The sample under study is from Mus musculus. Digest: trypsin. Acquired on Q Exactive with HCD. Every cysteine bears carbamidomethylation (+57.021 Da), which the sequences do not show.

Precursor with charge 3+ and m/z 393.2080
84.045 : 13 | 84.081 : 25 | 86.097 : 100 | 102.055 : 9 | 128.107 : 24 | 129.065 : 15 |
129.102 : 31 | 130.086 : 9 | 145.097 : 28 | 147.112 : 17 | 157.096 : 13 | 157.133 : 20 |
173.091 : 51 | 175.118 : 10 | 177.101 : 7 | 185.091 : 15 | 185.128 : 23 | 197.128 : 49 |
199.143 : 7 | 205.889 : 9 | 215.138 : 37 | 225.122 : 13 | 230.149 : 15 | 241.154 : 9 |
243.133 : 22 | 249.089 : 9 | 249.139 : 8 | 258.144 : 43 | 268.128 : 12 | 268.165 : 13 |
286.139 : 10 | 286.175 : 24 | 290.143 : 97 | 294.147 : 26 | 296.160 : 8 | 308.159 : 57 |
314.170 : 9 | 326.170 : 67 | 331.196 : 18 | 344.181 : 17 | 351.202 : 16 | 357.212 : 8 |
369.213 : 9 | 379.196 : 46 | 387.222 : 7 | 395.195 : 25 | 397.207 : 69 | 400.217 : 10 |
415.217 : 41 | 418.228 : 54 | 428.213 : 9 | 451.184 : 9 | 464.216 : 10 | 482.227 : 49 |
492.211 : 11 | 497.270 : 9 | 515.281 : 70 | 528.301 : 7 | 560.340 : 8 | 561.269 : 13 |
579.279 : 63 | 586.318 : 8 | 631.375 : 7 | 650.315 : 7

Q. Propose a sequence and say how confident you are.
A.
- EITALAPSTM[+15.9949]K (confidence 99%)

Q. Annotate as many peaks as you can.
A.
84.05,imm. E-H2O
84.08,imm. K-NH3
86.10,imm. L/I
102.06,a1
129.10,y1-H2O
130.09,y1-NH3
145.10,TA-CO internal
147.11,y1
157.10,PS-CO internal
157.13,AL-CO internal
173.09,TA internal
185.09,PS internal
185.13,AL internal
215.14,a2
225.12,b2-H2O
230.15,y2-CH4SO
243.13,b2
249.09,TM[+15.9949] internal
258.14,y5-CH4SO^2
268.13,PST-H2O internal
268.17,ITA-H2O internal
286.14,PST internal
286.18,ITA internal
290.14,y5^2
294.15,y2
326.17,b3-H2O
331.20,y3-CH4SO
344.18,b3
357.21,TALA internal
369.21,LAPS internal
387.22,a4
395.20,y3
397.21,b4-H2O
415.22,b4
418.23,y4-CH4SO
464.22,y4-H2O
482.23,y4
515.28,y5-CH4SO
528.30,b5
561.27,y5-H2O
579.28,y5
586.32,y6-CH4SO
650.32,y6

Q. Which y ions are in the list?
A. y1, y2, y3, y4, y5 and y6.

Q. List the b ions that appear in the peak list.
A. b2, b3, b4 and b5.

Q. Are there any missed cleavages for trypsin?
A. Count: 0.